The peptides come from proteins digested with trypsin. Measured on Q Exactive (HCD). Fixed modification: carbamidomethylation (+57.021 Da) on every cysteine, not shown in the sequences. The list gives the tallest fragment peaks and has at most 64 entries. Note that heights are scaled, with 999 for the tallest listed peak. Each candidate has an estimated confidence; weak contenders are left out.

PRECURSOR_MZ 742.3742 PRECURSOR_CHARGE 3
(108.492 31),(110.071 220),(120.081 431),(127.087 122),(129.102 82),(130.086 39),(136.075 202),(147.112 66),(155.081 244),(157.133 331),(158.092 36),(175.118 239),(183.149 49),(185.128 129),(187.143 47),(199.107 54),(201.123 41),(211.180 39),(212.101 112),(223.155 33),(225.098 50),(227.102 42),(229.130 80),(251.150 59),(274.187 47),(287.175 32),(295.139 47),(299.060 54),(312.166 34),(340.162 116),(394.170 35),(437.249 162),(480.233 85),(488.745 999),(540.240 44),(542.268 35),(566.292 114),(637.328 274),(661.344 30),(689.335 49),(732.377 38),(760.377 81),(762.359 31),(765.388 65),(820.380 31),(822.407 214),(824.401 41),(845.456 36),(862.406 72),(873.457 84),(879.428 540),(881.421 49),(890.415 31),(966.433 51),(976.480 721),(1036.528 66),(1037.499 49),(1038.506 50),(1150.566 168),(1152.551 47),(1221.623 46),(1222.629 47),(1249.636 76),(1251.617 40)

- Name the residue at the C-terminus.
  Arginine, written R.

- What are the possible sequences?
  ALFGFSHLYGGVPGGQAEYVR
ID confidence: 99%
Also possible: n/a

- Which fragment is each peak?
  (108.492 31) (n/a),(110.071 220) (H immonium),(120.081 431) (F immonium),(127.087 122) (int. PG-CO),(129.102 82) (n/a),(130.086 39) (n/a),(136.075 202) (Y immonium),(147.112 66) (n/a),(155.081 244) (int. PG),(157.133 331) (a2),(158.092 36) (y1-NH3),(175.118 239) (y1),(183.149 49) (n/a),(185.128 129) (b2),(187.143 47) (n/a),(199.107 54) (n/a),(201.123 41) (n/a),(211.180 39) (n/a),(212.101 112) (int. PGG),(223.155 33) (int. HL-CO),(225.098 50) (int. SH),(227.102 42) (n/a),(229.130 80) (n/a),(251.150 59) (int. HL),(274.187 47) (y2),(287.175 32) (n/a),(295.139 47) (n/a),(299.060 54) (n/a),(312.166 34) (n/a),(340.162 116) (int. PGGQ),(394.170 35) (n/a),(437.249 162) (y3),(480.233 85) (y9-NH3++),(488.745 999) (y9++),(540.240 44) (int. PGGQAE),(542.268 35) (n/a),(566.292 114) (y4),(637.328 274) (y5),(661.344 30) (n/a),(689.335 49) (n/a),(732.377 38) (a7),(760.377 81) (b7),(762.359 31) (n/a),(765.388 65) (y6),(820.380 31) (n/a),(822.407 214) (y7),(824.401 41) (n/a),(845.456 36) (n/a),(862.406 72) (y8-NH3),(873.457 84) (b8),(879.428 540) (y8),(881.421 49) (n/a),(890.415 31) (n/a),(966.433 51) (n/a),(976.480 721) (y9),(1036.528 66) (b9),(1037.499 49) (n/a),(1038.506 50) (n/a),(1150.566 168) (b11),(1152.551 47) (n/a),(1221.623 46) (n/a),(1222.629 47) (n/a),(1249.636 76) (b12),(1251.617 40) (n/a)

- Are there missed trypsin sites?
  None were missed.

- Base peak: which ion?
  m/z 488.745 is labelled y9++, which refers to the last 9 residues (PGGQAEYVR), charge 2+.

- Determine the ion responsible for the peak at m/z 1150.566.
  mz=1150.566; ion=b11; description=the first 11 residues (ALFGFSHLYGG), charge 1+